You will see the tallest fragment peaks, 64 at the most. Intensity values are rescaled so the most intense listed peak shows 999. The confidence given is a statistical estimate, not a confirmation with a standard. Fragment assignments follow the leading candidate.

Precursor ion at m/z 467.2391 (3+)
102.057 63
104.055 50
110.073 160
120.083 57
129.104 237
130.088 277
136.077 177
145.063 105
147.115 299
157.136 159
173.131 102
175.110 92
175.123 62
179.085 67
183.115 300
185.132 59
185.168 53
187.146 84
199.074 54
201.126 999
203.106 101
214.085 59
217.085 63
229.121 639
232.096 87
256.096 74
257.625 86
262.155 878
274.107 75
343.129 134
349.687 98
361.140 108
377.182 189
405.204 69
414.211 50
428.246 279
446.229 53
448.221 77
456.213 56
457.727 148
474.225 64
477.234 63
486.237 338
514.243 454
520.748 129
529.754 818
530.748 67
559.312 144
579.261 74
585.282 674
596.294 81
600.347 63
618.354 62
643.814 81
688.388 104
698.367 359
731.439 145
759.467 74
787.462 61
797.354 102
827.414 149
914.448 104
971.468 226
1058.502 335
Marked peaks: 102.057 is E immonium, 110.073 is H immonium, 145.063 is internal SG, 157.136 is internal LA-CO, 175.123 is y1, 185.132 is internal LA, 199.074 is internal SE-H2O, 201.126 is a2, 214.085 is internal SGS-H2O, 217.085 is internal SE, 229.121 is b2, 232.096 is internal SGS, 256.096 is internal GSE-H2O, 257.625 is y4^2, 262.155 is y2, 274.107 is internal GSE, 349.687 is y6^2, 361.140 is internal SGSE, 377.182 is y3, 405.204 is y7-H2O^2, 414.211 is y7^2, 457.727 is y8^2, 477.234 is y9-H2O^2, 486.237 is y9^2, 514.243 is y4, 520.748 is y10-H2O^2, 529.754 is y10^2, 585.282 is y5, 643.814 is y12^2, 698.367 is y6, 827.414 is y7, 914.448 is y8, 971.468 is y9, 1058.502 is y10
Peptide: LDISGSELAHDSR
Certainty: very high, 99%
Other possibilities: none found
Modifications: none | Theoretical neutral mass: 1398.6739 Da | Mass error: +15.4 ppm | Share of listed intensity explained: 69% | Backbone bonds with an ion: 12 of 12 | Precursor neutral mass: 1398.695 Da

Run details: Conditions of this sample: material: bacterial cells; medium: meat simulation medium; time: exponential growth phase. The digest was prepared with trypsin. Fragmentation: HCD; instrument: Q Exactive HF-X.